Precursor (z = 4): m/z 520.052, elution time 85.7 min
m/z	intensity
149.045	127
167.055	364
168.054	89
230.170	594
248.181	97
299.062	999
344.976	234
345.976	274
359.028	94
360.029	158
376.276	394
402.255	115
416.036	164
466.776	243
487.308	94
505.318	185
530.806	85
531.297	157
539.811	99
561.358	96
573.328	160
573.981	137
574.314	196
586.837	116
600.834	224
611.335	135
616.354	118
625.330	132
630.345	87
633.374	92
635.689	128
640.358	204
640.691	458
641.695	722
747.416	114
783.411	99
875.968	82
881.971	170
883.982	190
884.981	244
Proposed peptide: (+229.16)-SK(+229.16)EEERLNQEK(+229.16)
Est. probability: 99%
Modified residues: a TMT 6/10/11-plex tag on the N-terminus, a TMT 6/10/11-plex tag on K2 and a TMT 6/10/11-plex tag on K11
Elemental formula: C80[13C]12H156N21[15N]3O29
Calculated mass: 2076.1784 Da
Matched intensity: 29%
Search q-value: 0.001
Protein's organism: Homo sapiens
Precursor neutral mass: 2076.179 Da
Stretches of unproven order: S1-E3, R6-L7
Peak labels:
230.170 intact tag
376.276 y1
402.255 b3^2+
466.776 b4^2+
487.308 y2-H2O
505.318 y2
531.297 b5^2+
573.328 y7^2+
600.834 b6-NH3^2+
616.354 y3-NH3
633.374 y3
747.416 y4

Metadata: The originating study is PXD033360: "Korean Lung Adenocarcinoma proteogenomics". Sample source (organism): Homo sapiens. Recorded for this sample: material: lung tissue; clinical group: never-smoker lung adenocarcinoma without EGFR or ALK alteration; extract: tryptic peptides, high-pH reversed-phase fraction, global proteome; fraction: 7. The protease here was trypsin. Run on Q Exactive, fragmented with HCD.